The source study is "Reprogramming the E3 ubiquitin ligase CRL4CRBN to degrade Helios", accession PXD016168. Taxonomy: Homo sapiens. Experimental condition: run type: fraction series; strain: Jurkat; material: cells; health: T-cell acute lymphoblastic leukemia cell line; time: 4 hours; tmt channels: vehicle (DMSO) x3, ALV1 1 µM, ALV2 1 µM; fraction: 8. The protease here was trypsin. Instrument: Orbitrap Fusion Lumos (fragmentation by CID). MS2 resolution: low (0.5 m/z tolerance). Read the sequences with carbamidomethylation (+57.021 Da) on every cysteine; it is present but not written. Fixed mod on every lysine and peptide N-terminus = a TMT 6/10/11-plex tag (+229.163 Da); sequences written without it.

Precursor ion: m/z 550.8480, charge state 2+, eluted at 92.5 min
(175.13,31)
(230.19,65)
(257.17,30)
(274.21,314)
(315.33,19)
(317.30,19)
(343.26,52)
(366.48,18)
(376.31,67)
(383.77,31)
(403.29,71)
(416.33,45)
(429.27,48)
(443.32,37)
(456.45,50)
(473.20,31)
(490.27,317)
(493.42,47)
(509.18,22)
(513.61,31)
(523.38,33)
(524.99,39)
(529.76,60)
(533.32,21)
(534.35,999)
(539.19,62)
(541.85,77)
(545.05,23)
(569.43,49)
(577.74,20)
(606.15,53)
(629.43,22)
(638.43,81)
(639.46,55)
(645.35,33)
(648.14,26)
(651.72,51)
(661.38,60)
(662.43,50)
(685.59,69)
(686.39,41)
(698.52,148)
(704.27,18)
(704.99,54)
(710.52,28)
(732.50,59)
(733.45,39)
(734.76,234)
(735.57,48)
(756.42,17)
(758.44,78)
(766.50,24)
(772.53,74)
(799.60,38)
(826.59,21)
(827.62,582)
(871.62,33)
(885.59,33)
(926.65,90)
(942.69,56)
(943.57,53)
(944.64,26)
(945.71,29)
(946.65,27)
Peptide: IILEEVR (confidence 0.99)
PTMs: only the fixed ones
Precursor mass error: +1.0 ppm
Matched intensity: 31%
Bonds covered: 6 of 6
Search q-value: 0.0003
From protein: Phosphatidylinositol N-acetylglucosaminyltransferase subunit A (PIGA, P37287)
Assigned peaks:
ion	m/z
y1	175.13
y2-NH3	257.17
y2	274.21
a1	315.33
b1	343.26
y3	403.29
b2	456.45
b3	569.43
y5	645.35
b4	698.52
y6	758.44
a5	799.60
b5	827.62
b6	926.65